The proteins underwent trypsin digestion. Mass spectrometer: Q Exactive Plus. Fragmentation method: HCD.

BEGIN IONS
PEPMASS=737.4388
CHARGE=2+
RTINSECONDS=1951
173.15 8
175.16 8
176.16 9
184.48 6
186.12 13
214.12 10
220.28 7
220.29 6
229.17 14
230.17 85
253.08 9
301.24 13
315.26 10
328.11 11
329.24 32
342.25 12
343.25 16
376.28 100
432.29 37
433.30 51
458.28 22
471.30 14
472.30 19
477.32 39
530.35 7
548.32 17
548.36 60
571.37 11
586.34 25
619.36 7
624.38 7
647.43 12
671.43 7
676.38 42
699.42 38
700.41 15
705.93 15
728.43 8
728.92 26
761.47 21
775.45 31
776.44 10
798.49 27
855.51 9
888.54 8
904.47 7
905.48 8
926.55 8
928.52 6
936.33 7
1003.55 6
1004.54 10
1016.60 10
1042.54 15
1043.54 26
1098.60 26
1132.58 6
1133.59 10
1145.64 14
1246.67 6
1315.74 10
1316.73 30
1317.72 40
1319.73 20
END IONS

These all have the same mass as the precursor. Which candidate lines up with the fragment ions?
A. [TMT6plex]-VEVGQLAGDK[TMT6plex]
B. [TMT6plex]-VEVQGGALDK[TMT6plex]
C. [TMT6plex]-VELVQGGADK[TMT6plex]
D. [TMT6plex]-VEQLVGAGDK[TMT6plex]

D; [TMT6plex]-VEQLVGAGDK[TMT6plex]. Matched b and y ions: 10 for A, 6 for B, 11 for C and 16 for D.

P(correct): 99%
Peaks accounted for: 230.17 (intact tag), 301.24 (a1), 329.24 (b1), 376.28 (y1), 458.28 (b2), 548.32 (y3), 586.34 (b3), 619.36 (y4), 671.43 (a4), 676.38 (y5), 699.42 (b4), 728.43 (prec-H2O++), 728.92 (prec-NH3++), 775.45 (y6), 798.49 (b5), 855.51 (b6), 888.54 (y7), 926.55 (b7), 1016.60 (y8), 1098.60 (b9), 1145.64 (y9)